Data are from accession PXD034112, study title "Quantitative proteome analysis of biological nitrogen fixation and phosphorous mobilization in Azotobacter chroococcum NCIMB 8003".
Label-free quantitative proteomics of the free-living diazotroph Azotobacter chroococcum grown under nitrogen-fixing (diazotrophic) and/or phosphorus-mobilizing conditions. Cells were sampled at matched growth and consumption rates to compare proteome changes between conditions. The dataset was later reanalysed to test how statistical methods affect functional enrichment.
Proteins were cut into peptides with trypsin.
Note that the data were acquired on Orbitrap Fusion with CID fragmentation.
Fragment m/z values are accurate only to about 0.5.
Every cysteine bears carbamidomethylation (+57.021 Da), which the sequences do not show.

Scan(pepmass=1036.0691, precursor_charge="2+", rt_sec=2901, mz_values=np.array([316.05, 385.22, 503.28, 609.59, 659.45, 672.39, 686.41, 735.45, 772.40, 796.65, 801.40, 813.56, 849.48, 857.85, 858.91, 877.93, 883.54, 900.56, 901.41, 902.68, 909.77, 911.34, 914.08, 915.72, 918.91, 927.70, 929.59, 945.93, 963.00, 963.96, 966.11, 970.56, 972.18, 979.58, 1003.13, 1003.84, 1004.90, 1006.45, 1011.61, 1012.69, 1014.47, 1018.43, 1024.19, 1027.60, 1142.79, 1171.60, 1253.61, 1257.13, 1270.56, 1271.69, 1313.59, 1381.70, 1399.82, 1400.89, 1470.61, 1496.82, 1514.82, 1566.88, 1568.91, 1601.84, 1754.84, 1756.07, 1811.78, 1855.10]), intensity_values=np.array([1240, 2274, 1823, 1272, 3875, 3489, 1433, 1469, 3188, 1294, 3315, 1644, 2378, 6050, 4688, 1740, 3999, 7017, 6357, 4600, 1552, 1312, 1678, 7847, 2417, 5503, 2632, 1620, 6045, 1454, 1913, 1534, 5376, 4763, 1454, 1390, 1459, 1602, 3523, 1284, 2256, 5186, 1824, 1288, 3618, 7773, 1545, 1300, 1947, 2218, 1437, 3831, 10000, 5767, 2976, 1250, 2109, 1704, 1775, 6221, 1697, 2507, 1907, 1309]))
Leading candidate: IKDLSDEQIEQLRGEVAK, 99%
PTMs: none | Elemental formula: C88H151N25O32 | Matched intensity: 55% | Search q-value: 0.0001 | Precursor neutral mass: 2070.124 Da
Annotated peaks: 503.28 is y5+ | 659.45 is y6+ | 672.39 is b6+ | 772.40 is y7+ | 801.40 is b7+ | 813.56 is b14++ | 857.85 is y15++ | 883.54 is y8-NH3+ | 900.56 is y8+ | 911.34 is b8-H2O+ | 915.72 is y16++ | 927.70 is b16++ | 929.59 is b8+ | 963.00 is b17++ | 970.56 is y17-H2O++ | 979.58 is y17++ | 1142.79 is y10+ | 1171.60 is b10+ | 1271.69 is a11+ | 1399.82 is y12+ | 1400.89 is y12+ M+1 | 1496.82 is y13-H2O+ | 1514.82 is y13+ | 1568.91 is b13+ | 1601.84 is y14+ | 1754.84 is b15+